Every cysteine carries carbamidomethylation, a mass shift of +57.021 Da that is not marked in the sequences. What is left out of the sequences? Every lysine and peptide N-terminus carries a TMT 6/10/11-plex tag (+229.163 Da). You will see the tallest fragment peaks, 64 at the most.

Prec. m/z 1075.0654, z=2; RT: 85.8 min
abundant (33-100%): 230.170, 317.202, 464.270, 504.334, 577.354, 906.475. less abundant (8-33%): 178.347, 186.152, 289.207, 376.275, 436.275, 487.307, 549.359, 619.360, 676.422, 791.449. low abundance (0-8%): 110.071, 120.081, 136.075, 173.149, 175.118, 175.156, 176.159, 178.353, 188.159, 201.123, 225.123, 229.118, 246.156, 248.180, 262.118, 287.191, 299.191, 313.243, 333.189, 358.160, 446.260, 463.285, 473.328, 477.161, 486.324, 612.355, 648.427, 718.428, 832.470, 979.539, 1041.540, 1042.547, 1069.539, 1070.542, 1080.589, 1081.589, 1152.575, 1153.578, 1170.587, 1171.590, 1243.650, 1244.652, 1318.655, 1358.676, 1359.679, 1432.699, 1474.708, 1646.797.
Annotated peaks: 120.08 imm. F, 136.08 imm. Y, 230.17 whole tag, 262.12 internal-FN, 289.21 a1, 317.20 b1, 376.28 y1, 436.28 a2, 446.26 b2-H2O, 464.27 b2, 486.32 y2-H2O, 487.31 y2-NH3, 504.33 y2, 549.36 a3, 577.35 b3, 619.36 y3, 648.43 a4, 676.42 b4, 718.43 y4, 791.45 b5, 832.47 y5, 906.48 b6, 979.54 y6, 1041.54 a7, 1042.55 a7 iso1, 1069.54 b7, 1070.54 b7 iso1, 1080.59 y7, 1081.59 y7 iso1, 1152.58 b8-H2O, 1153.58 b8-H2O iso1, 1170.59 b8, 1171.59 b8 iso1, 1243.65 y8, 1244.65 y8 iso1, 1358.68 y9, 1359.68 y9 iso1
Proposed peptide: SFLVDDYTFNVDQK
How sure: 99%
Mods: only the fixed ones
Chemical formula: C93[13C]8H151N19[15N]2O30
Precursor error: +0.8 ppm
Share of listed intensity explained: 84%
Bond coverage: 13 of 13
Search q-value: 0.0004
From protein: Negative elongation factor B (NELFB, Q8WX92)

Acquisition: Species listed for the study: Homo sapiens and Mus musculus. Sample conditions: material: patient-derived xenograft tumor; clinical group: ER-positive breast cancer; fraction: 05. Enzyme used for proteolysis: trypsin. Fragmentation: HCD; instrument: LTQ Orbitrap.